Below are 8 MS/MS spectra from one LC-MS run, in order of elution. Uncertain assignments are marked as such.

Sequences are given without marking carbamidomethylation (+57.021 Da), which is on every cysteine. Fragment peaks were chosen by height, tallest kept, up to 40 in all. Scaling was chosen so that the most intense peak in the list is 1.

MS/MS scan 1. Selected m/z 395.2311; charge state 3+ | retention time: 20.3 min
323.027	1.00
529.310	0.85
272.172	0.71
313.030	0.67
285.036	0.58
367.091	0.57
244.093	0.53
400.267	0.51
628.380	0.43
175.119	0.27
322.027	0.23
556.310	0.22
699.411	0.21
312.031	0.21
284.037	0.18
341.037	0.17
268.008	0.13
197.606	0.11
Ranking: none found

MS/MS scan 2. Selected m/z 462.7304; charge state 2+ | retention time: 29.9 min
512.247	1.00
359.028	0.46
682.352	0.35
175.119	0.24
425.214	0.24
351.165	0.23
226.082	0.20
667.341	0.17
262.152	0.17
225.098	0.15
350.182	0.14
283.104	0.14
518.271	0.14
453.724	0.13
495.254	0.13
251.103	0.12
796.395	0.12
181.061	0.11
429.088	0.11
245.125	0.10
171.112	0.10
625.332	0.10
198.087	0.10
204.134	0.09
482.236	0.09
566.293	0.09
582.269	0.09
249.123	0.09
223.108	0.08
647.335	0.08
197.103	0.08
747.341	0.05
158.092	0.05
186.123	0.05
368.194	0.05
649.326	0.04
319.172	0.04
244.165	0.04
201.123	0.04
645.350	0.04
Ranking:
* QNGLSYSR | 99%
Peak identities:
mz,ion
158.092,y1-NH3
171.112,int. GL
175.119,y1
201.123,int. LS
223.108,int. SY-CO
225.098,b2-H2O
226.082,b2-NH3
245.125,y2-NH3
251.103,int. SY
262.152,y2
283.104,b3-NH3
425.214,y3
453.724,prec-H2O(2+)
482.236,b5-H2O
512.247,y4
625.332,y5
682.352,y6
796.395,y7

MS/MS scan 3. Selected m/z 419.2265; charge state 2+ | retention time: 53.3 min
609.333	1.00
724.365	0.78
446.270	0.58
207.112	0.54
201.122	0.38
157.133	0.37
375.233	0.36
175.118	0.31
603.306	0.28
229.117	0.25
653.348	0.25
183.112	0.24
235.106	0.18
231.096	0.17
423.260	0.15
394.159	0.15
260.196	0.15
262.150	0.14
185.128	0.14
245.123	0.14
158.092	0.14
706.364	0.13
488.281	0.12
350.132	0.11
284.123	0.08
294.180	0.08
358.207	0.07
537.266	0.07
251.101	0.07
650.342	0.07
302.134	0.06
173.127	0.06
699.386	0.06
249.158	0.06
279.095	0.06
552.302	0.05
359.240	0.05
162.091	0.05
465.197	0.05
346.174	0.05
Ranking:
* LDYALSR | 95%
Peak identities:
mz,ion
157.133,int. AL-CO
158.092,y1-NH3
175.118,y1
185.128,int. AL
201.122,a2
207.112,int. YA-CO
229.117,b2
235.106,int. YA
245.123,y2-NH3
251.101,int. DY-CO
262.150,y2
279.095,int. DY
350.132,int. DYA
358.207,y3-NH3
375.233,y3
446.270,y4
609.333,y5
724.365,y6

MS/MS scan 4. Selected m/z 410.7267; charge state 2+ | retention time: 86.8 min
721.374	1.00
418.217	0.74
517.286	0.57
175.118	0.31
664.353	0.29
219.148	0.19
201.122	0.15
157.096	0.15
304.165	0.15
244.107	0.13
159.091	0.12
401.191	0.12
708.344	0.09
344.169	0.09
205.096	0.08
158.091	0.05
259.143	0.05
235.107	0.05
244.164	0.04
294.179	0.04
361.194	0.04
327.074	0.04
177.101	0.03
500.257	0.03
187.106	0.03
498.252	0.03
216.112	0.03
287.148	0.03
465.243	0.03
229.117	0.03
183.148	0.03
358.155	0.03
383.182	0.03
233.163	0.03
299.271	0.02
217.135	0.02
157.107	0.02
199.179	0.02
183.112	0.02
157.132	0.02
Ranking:
* VGFVGWR | 95%
Peak identities:
mz,ion
157.096,b2
157.107,y1-H2O
158.091,y1-NH3
159.091,W immonium
175.118,y1
177.101,int. GF-CO
205.096,int. GF
216.112,int. GW-CO
244.107,int. GW
259.143,y4(2+)
304.165,b3
344.169,y2-NH3
361.194,y2
401.191,y3-NH3
418.217,y3
500.257,y4-NH3
517.286,y4
664.353,y5
721.374,y6

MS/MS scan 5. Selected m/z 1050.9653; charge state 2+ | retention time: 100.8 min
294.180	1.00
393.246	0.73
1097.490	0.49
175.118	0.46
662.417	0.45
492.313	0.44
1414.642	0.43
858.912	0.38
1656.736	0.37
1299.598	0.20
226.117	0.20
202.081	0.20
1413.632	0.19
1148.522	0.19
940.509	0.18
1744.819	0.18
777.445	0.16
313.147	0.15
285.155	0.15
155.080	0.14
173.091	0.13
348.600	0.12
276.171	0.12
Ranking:
* ATANSNENDEDYDGLVVFK | 90%
Peak identities:
mz,ion
155.080,b2-H2O
173.091,b2
202.081,int. NS
226.117,b3-H2O
276.171,y2-H2O
294.180,y2
393.246,y3
492.313,y4
662.417,y6
777.445,y7
940.509,y8
1299.598,y11
1413.632,y12
1656.736,y14

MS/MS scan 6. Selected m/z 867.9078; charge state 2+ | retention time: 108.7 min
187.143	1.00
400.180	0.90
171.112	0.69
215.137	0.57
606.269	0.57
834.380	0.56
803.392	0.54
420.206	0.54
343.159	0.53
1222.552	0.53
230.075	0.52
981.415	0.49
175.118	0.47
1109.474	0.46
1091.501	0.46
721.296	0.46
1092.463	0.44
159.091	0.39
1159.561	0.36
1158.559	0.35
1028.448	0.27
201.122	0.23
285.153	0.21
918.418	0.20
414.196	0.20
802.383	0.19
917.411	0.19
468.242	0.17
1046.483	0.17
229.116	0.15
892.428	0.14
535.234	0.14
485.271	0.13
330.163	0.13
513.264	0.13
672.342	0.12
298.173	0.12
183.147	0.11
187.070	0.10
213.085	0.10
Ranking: unassigned

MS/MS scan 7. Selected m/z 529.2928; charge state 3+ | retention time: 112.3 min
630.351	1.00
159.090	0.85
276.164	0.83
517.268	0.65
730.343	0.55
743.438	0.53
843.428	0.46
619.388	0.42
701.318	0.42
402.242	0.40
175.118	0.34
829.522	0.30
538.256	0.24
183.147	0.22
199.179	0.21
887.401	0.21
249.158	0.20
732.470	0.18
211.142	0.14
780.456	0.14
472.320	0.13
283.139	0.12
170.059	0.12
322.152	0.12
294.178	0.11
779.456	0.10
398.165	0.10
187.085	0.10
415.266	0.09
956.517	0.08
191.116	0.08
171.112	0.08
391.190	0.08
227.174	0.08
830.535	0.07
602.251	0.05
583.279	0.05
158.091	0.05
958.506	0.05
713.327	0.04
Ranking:
* KPGQDGFIILDNLR | 98%
Peak identities:
mz,ion
158.091,y1-NH3
175.118,y1
199.179,int. II-CO
227.174,int. II
283.139,b6-H2O(2+)
398.165,int. PGQD
402.242,y3
517.268,y4
583.279,b6
602.251,int. PGQDGF
630.351,y5
713.327,b7-NH3
730.343,b7
743.438,y6
843.428,b8
956.517,b9

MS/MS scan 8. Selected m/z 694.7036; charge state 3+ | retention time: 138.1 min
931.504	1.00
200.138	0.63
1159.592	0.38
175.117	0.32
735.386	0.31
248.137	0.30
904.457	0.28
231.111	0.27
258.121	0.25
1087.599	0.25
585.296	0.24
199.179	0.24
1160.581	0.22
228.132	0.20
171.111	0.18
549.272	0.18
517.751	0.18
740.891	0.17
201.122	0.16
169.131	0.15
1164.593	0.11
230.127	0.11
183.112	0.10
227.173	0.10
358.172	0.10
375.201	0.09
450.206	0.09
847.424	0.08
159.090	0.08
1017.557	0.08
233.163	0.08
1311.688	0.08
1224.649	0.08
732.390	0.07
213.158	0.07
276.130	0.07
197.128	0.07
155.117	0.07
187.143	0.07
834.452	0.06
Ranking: unidentified

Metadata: The digestion used trypsin. Instrument = Q Exactive.